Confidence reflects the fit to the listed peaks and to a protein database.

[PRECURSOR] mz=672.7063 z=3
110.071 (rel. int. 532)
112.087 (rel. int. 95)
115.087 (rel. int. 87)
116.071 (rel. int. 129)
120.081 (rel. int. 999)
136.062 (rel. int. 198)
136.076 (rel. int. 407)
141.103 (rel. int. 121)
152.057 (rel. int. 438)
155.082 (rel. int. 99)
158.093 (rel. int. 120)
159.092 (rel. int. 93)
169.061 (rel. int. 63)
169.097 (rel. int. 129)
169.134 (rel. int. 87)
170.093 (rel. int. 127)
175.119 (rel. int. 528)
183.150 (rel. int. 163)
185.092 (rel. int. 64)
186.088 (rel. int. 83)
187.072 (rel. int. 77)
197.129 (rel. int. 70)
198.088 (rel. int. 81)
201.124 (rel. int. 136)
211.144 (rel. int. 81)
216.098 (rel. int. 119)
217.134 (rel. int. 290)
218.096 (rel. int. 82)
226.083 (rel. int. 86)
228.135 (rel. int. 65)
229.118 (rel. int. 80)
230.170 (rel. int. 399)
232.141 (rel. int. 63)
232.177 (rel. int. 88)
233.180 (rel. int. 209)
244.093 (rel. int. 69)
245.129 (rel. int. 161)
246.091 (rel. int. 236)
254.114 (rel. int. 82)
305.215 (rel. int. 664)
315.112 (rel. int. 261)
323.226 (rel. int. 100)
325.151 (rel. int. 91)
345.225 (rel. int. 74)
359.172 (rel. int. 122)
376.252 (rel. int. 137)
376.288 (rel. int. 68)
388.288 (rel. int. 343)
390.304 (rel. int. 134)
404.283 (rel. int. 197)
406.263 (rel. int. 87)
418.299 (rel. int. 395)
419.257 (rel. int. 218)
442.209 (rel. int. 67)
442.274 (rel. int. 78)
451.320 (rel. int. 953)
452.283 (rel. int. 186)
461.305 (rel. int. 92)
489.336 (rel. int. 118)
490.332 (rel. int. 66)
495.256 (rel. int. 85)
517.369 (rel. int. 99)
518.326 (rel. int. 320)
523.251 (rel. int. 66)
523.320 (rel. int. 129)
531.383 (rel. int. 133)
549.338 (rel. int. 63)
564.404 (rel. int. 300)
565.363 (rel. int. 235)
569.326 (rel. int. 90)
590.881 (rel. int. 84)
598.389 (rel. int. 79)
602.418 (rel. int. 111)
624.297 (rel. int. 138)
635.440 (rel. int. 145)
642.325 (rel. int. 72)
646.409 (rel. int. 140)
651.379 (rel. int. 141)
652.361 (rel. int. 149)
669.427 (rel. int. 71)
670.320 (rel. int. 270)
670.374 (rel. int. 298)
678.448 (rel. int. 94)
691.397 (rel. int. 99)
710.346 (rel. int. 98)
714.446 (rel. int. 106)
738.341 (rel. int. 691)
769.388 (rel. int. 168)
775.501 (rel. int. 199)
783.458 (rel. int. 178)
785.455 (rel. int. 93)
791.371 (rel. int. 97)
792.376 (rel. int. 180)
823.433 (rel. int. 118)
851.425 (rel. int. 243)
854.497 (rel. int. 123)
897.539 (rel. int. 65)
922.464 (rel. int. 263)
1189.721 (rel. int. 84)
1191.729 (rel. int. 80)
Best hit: (+304.21)-SCENLAPFNTALK(+304.21) (high, 99%)
Modifications: a TMTpro tag on the N-terminus and a TMTpro tag on K13; Chemical formula: C77[13C]14H148N18[15N]4O26S; Calculated mass: 2015.1007 Da; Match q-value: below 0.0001; Taxon: Homo sapiens; Observed mass: 2015.097 Da; Order taken from the database: S1-C2, P7-T10
Ions assigned: {"imm F": 120.081, "tag ion": 305.215, "internal-PFN": 359.172, "y1": 451.320, "b2": 495.256, "y2": 564.404, "b3": 624.297, "y3": 635.440, "a4": 710.346, "b4": 738.341, "a5": 823.433, "b5": 851.425, "b6": 922.464}

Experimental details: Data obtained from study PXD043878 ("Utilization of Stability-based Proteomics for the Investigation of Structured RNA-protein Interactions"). The sample originates from Homo sapiens. Sample details: strain: LNCaP; material: nuclear lysate. The peptides result from digestion with trypsin. MS2 spectra: HCD, acquired on Orbitrap Exploris 480.